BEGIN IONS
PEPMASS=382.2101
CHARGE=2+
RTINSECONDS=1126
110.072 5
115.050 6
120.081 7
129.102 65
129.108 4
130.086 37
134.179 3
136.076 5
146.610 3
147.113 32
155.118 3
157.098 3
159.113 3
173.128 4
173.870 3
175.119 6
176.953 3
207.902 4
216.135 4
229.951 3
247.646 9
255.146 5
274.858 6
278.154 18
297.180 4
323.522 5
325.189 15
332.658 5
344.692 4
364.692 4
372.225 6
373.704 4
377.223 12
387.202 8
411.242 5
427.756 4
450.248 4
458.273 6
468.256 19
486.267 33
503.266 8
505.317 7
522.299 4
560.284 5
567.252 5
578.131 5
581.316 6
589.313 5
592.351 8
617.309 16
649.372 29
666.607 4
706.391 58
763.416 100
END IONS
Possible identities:
#1 GGGSKVMK (0.99)
Mods: none
Precursor error: -0.2 ppm
Intensity explained: 76%
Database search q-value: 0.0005
Protein: Structural maintenance of chromosomes protein 4 (SMC4, Q9NTJ3)
Location: 753-760
Organism: Homo sapiens
Residues the ladder does not order: none
Assignments: 115.050 is b2, 129.102 is y1-H2O, 130.086 is y1-NH3, 147.113 is y1, 216.135 is internal SK, 278.154 is y2, 325.189 is y6++, 344.692 is y7-H2O++, 372.225 is internal GSKV, 377.223 is y3, 387.202 is b5, 458.273 is a6, 468.256 is b6-H2O, 486.267 is b6, 505.317 is y4, 589.313 is a7, 592.351 is y5, 617.309 is b7, 649.372 is y6, 706.391 is y7, 763.416 is parent

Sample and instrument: In terms of species, the sample is from Homo sapiens. Experimental condition: material: primary tumor tissue (colon); clinical group: gastrointestinal stromal tumor; extract: HLA class I peptides (W6/32 immunoprecipitation). Prep note: protease digestion skipped. Recorded on Orbitrap Ascend.